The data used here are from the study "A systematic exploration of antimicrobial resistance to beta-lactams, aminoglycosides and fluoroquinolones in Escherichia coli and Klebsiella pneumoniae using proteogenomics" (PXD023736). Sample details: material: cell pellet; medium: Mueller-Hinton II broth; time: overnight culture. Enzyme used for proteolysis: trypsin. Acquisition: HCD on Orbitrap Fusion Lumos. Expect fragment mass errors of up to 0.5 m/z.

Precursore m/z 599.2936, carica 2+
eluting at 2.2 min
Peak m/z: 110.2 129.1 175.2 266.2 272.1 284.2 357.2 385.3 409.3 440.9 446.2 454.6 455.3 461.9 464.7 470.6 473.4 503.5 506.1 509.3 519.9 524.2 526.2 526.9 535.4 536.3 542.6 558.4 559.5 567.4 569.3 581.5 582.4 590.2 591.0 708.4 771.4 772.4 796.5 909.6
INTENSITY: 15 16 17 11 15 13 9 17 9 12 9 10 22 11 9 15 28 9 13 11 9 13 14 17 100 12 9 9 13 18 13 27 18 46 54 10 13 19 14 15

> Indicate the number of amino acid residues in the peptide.
Its length is 10 residues.

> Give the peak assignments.
y2 +HK 284.2
y7 796.5
y8 +L 909.6
y9++ +C(cam) 535.4
b4 473.4
y1-H2O 129.1
y2-H2O 266.2
y6-NH3 708.4
b2-NH3 272.1
b3-NH3 385.3
b4-H2O 455.3
precursor-H2O++ 590.2
H immonium 110.2

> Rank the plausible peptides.
QC(cam)LAQNAQHK
Conf.: confident
Other candidates: nothing close

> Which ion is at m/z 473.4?
That peak, m/z 473.4, is b4: the first 4 residues (QCLA), charge 1+.

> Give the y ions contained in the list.
y2, y7, y8 and y9.

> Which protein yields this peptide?
Putative carbamoyltransferase YgeW (ygeW, Q8X6C0), residues 299 to 308; number of other genes with the same peptide: 1.